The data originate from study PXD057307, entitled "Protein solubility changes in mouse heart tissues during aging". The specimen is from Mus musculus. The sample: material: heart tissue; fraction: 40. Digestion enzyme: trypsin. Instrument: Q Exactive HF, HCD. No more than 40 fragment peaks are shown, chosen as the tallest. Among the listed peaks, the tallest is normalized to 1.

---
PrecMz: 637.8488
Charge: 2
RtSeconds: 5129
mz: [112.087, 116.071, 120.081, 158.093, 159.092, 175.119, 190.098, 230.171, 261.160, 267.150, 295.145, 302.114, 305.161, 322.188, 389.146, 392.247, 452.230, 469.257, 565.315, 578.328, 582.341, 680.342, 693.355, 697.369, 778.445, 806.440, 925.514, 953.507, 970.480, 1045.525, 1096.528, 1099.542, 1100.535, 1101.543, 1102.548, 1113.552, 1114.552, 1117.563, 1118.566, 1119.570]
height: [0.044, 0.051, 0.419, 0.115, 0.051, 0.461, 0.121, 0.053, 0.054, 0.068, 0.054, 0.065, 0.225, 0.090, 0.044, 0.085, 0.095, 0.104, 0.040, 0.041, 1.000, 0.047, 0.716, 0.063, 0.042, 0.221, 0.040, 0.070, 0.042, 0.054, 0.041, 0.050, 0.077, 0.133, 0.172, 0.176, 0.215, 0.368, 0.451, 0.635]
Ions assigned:
ion	m/z
y_1+ +R	175.119
y_2+ +F	322.188
y_3+ +F	469.257
y_4+ +I	582.341
y_5+ +D	697.369
b_1+ +[TMTpro]-S	392.247
b_2+ +W	578.328
b_3+ +D	693.355
b_4+ +I	806.440
b_5+ +F	953.507
y_1-NH3+	158.093
y_2-NH3+	305.161
y_3-NH3+	452.230
y_4-NH3+	565.315
y_5-NH3+	680.342
a_4+	778.445
a_5+	925.514
internal IF	261.160
internal FF-CO	267.150
internal FF	295.145
internal WD	302.114
immonium R-NH3	112.087
immonium F	120.081
immonium W	159.092
Top candidate: [TMTpro]-SWDIFFR
P(correct): 99%
Mods: a TMTpro tag on the N-terminus
Theoretical neutral mass: 1273.6780 Da
Precursor mass error: +4.0 ppm
Bonds covered: 6 of 6
Organism: Mus musculus
Measured neutral mass: 1273.683 Da